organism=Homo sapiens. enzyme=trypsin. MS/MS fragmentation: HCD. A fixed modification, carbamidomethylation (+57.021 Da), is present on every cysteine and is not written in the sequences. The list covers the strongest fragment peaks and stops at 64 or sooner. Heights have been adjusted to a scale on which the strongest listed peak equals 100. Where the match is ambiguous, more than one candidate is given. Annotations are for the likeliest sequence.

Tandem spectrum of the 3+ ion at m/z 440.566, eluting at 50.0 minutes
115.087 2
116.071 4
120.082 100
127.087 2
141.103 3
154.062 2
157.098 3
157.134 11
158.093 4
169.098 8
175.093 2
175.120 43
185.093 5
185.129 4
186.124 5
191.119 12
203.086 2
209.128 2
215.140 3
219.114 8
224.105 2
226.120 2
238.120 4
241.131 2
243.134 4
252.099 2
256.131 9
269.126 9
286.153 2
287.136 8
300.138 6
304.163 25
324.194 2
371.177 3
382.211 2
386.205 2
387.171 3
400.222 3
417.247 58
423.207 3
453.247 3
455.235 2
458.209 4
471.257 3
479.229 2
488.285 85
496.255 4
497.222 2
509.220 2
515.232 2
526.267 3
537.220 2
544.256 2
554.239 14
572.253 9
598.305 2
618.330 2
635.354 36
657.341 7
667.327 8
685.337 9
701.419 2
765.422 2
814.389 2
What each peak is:
175.120  y1
304.163  y2
417.247  y3
209.128  y3 2+
488.285  y4
635.354  y5
185.093  b2
256.131  b3
387.171  b4
458.209  b5
515.232  b6
572.253  b7
685.337  b8
158.093  y1-NH3
286.153  y2-H2O
287.136  y2-NH3
400.222  y3-NH3
471.257  y4-NH3
618.330  y5-NH3
238.120  b3-H2O
497.222  b6-H2O
554.239  b7-H2O
667.327  b8-H2O
814.389  b9-H2O
157.098  a2
544.256  a7
657.341  a8
141.103  internal PA-CO
157.134  internal AI-CO
169.098  internal PA
175.093  internal AM-CO
185.129  internal AI
191.119  internal FA-CO
203.086  internal AM
215.140  internal IE-CO
219.114  internal FA
243.134  internal IE
300.138  internal PAM
371.177  internal PAMA
120.082  imm F
What it could be:
* SPAMAGGLFAIER (99%)
Mods: none; Theoretical neutral mass: 1318.6704 Da; Share of listed intensity explained: 89%; Backbone bonds with an ion: 11 of 12; Protein: N-acetylgalactosaminyltransferase 7 (GALNT7, Q86SF2); Protein positions: 384-396; Taxon: Homo sapiens; Order taken from the database: S1-P2